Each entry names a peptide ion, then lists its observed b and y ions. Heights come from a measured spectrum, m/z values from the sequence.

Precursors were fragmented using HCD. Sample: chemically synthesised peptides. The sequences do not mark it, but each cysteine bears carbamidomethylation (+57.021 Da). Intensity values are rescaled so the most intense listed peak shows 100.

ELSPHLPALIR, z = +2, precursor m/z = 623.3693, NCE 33
mz[175.119]=12 (y1)
mz[243.134]=10 (b2)
mz[288.203]=2 (y2)
mz[330.166]=2 (b3)
mz[401.287]=1 (y3)
mz[410.264]=29 (y7++)
mz[458.790]=56 (y8++)
mz[472.324]=2 (y4)
mz[502.306]=15 (y9++)
mz[558.848]=4 (y10++)
mz[564.278]=9 (b5)
mz[569.377]=100 (y5)
mz[677.362]=6 (b6)
mz[682.461]=36 (y6)
mz[819.520]=14 (y7)
mz[916.573]=24 (y8)
mz[958.536]=1 (b9)
mz[1003.605]=9 (y9)

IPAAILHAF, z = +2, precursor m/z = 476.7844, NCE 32
mz[166.086]=39 (y1)
mz[211.144]=15 (b2)
mz[237.123]=15 (y2)
mz[282.181]=8 (b3)
mz[353.218]=19 (b4)
mz[374.182]=51 (y3)
mz[420.242]=100 (y8++)
mz[466.302]=17 (b5)
mz[487.266]=13 (y4)
mz[600.350]=9 (y5)
mz[671.388]=44 (y6)
mz[742.425]=52 (y7)
mz[839.477]=21 (y8)

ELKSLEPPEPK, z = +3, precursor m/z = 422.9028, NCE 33
mz[147.113]=11 (y1)
mz[235.634]=3 (y4++)
mz[243.134]=2 (b2)
mz[244.166]=100 (y2)
mz[284.160]=37 (y5++)
mz[371.229]=2 (b3)
mz[373.208]=3 (y3)
mz[405.224]=2 (y7++)
mz[458.261]=9 (b4)
mz[470.261]=45 (y4)
mz[512.787]=1 (y9++)
mz[567.314]=88 (y5)
mz[571.345]=4 (b5)
mz[700.388]=4 (b6)

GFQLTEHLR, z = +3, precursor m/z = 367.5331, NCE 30
mz[175.119]=48 (y1)
mz[205.097]=14 (b2)
mz[213.135]=21 (y3++)
mz[277.656]=6 (y4++)
mz[288.203]=40 (y2)
mz[328.180]=33 (y5++)
mz[384.722]=15 (y6++)
mz[425.262]=70 (y3)
mz[554.305]=50 (y4)
mz[655.352]=100 (y5)
mz[768.436]=12 (y6)

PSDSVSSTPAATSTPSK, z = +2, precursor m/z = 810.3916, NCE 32
mz[147.113]=8 (y1)
mz[185.092]=21 (b2)
mz[234.145]=7 (y2)
mz[300.119]=59 (b3)
mz[331.198]=53 (y3)
mz[387.151]=49 (b4)
mz[432.245]=13 (y4)
mz[486.219]=20 (b5)
mz[519.277]=12 (y5)
mz[573.251]=10 (b6)
mz[620.325]=16 (y6)
mz[660.284]=4 (b7)
mz[691.362]=11 (y7)
mz[761.331]=6 (b8)
mz[859.452]=100 (y9)
mz[960.500]=20 (y10)
mz[1047.532]=31 (y11)
mz[1134.564]=89 (y12)
mz[1233.632]=13 (y13)
mz[1320.664]=9 (y14)
mz[1435.691]=10 (y15)
mz[1522.723]=9 (y16)

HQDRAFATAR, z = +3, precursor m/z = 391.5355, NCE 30
mz[175.119]=12 (y1)
mz[246.156]=2 (y2)
mz[266.125]=6 (b2)
mz[269.130]=5 (b4++)
mz[347.204]=9 (y3)
mz[378.183]=3 (b6++)
mz[381.152]=2 (b3)
mz[396.727]=21 (y7++)
mz[413.701]=4 (b7++)
mz[418.241]=17 (y4)
mz[454.241]=26 (y8++)
mz[464.225]=4 (b8++)
mz[518.270]=100 (y9++)
mz[565.309]=9 (y5)
mz[636.346]=7 (y6)
mz[755.358]=1 (b6)

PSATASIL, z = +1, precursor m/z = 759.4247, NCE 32
mz[185.092]=40 (b2)
mz[245.186]=11 (y2)
mz[256.129]=78 (b3)
mz[332.218]=5 (y3)
mz[357.177]=100 (b4)
mz[428.214]=71 (b5)
mz[504.303]=5 (y5)
mz[515.246]=97 (b6)
mz[628.330]=17 (b7)

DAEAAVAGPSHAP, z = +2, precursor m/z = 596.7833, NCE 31
mz[116.071]=26 (y1)
mz[187.071]=57 (b2)
mz[187.108]=6 (y2)
mz[316.114]=71 (b3)
mz[324.167]=19 (y3)
mz[387.151]=60 (b4)
mz[411.199]=6 (y4)
mz[458.188]=87 (b5)
mz[508.251]=24 (y5)
mz[539.252]=6 (b12++)
mz[557.257]=31 (b6)
mz[565.273]=88 (y6)
mz[628.294]=10 (b7)
mz[636.310]=100 (y7)
mz[685.315]=6 (b8)
mz[735.378]=57 (y8)
mz[806.416]=44 (y9)
mz[877.453]=24 (y10)
mz[1006.495]=8 (y11)
mz[1077.496]=5 (b12)

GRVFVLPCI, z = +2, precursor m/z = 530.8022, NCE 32
mz[132.102]=7 (y1)
mz[214.130]=2 (b2)
mz[292.133]=20 (y2)
mz[336.713]=2 (b6++)
mz[385.240]=3 (b7++)
mz[389.185]=45 (y3)
mz[460.267]=4 (b4)
mz[502.269]=3 (y4)
mz[559.335]=28 (b5)
mz[672.419]=100 (b6)
mz[769.472]=1 (b7)
mz[929.503]=10 (b8)

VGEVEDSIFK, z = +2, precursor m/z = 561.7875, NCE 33
mz[147.113]=24 (y1)
mz[157.097]=36 (b2)
mz[286.140]=47 (b3)
mz[294.181]=40 (y2)
mz[407.265]=8 (y3)
mz[419.221]=5 (y7++)
mz[494.297]=25 (y4)
mz[609.324]=29 (y5)
mz[738.367]=68 (y6)
mz[837.435]=57 (y7)
mz[966.478]=23 (y8)
mz[1023.499]=100 (y9)